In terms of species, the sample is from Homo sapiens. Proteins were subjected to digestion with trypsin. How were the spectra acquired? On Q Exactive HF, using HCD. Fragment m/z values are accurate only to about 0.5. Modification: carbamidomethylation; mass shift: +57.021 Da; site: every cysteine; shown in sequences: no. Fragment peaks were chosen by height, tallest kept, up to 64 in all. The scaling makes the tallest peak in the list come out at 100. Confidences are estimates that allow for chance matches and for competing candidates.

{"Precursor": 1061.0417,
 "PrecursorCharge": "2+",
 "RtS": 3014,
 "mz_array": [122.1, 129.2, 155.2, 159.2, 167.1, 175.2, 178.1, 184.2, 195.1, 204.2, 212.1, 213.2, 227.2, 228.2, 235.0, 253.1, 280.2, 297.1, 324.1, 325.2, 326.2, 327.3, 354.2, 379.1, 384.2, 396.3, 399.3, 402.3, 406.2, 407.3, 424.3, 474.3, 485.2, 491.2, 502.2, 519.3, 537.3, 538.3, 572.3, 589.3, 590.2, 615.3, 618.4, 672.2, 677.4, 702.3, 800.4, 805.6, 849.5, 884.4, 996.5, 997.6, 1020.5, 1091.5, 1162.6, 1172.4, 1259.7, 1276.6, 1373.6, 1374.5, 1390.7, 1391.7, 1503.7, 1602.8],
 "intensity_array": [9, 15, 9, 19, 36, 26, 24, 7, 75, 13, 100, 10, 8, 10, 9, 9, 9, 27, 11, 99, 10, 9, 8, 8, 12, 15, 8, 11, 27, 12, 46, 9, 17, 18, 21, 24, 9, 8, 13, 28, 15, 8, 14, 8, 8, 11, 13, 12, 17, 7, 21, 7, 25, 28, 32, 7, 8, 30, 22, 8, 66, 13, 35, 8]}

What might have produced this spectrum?
GHPNIVINNAAGNFISPTER
Est. probability: 0.99

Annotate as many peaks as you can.
y(1) +R = 175.2, y(5) = 589.3, y(6) +I = 702.3, y(7) +F = 849.5, y(9) +GN = 1020.5, y(10) +A = 1091.5, y(11) +A = 1162.6, y(12) +N = 1276.6, y(13) +N = 1390.7, y(14) +I = 1503.7, y(15) +V = 1602.8, b(2) +GH = 195.1, b(4) +PN = 406.2, b(5) +I = 519.3, b(6) +V = 618.4, y(4)-NH3 = 485.2, y(5)-NH3 = 572.3, y(10)-H2O^2+ = 537.3, y(12)-NH3 = 1259.7, y(13)-NH3 = 1373.6, a(2) = 167.1, a(5) = 491.2, y(4) or b(5)-NH3 = 502.2, y(13)-NH3 isotope = 1374.5, y(13) isotope = 1391.7

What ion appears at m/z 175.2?
That peak, m/z 175.2, is y(1): the last residue (R), charge 1+.

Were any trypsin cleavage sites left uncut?
No site was missed.